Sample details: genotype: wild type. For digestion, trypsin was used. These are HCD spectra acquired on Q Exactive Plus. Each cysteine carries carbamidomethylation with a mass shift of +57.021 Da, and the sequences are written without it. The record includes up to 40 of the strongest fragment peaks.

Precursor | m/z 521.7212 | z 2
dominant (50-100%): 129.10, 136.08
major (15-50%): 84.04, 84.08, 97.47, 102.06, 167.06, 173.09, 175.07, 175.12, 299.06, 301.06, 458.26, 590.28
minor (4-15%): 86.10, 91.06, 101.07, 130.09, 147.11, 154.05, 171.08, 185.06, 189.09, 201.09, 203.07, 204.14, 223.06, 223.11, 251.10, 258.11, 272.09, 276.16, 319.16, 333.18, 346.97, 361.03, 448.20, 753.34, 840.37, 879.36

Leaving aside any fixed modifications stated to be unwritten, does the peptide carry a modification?
None.

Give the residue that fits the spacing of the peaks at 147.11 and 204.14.
A gap of 57.03 fits glycine (G), residue mass 57.02.

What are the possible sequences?
DSSYEQEGK, 0.99

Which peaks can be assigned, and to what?
imm E-H2O = 84.04, imm K-NH3 = 84.08, imm Q = 101.07, imm E = 102.06, y1-H2O = 129.10, y1-NH3 = 130.09, imm Y = 136.08, y1 = 147.11, a2 = 175.07, b2-H2O = 185.06, b2 = 203.07, y2 = 204.14, b3-H2O = 272.09, y3 = 333.18, y5 = 590.28, y6 = 753.34, y7 = 840.37